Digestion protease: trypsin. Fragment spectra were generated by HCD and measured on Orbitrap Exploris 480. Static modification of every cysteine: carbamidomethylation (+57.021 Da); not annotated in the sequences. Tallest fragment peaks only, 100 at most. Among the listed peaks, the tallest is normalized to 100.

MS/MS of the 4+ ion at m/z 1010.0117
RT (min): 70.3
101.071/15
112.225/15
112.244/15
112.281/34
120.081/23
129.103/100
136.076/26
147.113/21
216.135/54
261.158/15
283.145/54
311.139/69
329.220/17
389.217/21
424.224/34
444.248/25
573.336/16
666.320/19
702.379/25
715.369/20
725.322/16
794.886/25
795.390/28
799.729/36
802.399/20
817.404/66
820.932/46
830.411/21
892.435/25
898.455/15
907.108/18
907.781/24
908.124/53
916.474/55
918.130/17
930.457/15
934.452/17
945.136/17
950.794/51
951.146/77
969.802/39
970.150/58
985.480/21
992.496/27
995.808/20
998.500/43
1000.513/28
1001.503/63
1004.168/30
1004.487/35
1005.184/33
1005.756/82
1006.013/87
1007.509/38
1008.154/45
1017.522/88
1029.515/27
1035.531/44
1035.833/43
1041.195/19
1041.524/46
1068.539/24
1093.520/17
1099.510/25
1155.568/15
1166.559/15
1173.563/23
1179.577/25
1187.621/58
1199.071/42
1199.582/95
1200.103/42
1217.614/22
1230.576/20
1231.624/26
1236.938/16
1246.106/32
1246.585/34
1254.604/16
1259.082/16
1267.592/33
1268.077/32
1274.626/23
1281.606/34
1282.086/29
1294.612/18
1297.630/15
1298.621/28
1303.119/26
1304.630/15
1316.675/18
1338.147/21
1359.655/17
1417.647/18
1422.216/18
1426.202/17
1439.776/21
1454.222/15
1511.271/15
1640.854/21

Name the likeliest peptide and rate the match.
SKLDSQVYGDHTSQITKEHLEPNLEGLTVDEAIQNK, probability 0.99

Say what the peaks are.
101.071 immonium Q | 129.103 y1-H2O | 136.076 immonium Y | 147.113 y1 | 216.135 b2 | 261.158 y2 | 329.220 b3 | 389.217 y3 | 444.248 b4 | 573.336 y5 | 666.320 b12++ | 702.379 y6 | 715.369 y13++ | 799.729 b21+++ | 817.404 y7 | 820.932 y15++ | 830.411 b15++ | 898.455 y8-H2O | 907.781 b24+++ | 916.474 y8 | 950.794 b25+++ | 969.802 b26+++ | 1000.513 y9-NH3 | 1001.503 y18-H2O++ | 1005.756 prec-NH3++++ | 1006.013 prec-NH3++++ iso1 | 1007.509 b27+++ | 1017.522 y9 | 1041.195 b28+++ | 1041.524 b28+++ iso1 | 1093.520 b10 | 1155.568 b31+++ | 1187.621 y11 | 1199.071 b21++ | 1199.582 b21++ iso1 | 1230.576 b11 | 1236.938 y33+++ | 1274.626 y34+++ | 1297.630 b35+++ | 1304.630 b23++ | 1316.675 y12 | 1454.222 b26++ | 1640.854 y15

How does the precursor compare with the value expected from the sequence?
The calculated m/z is 1010.0079, so the error is +3.8 ppm.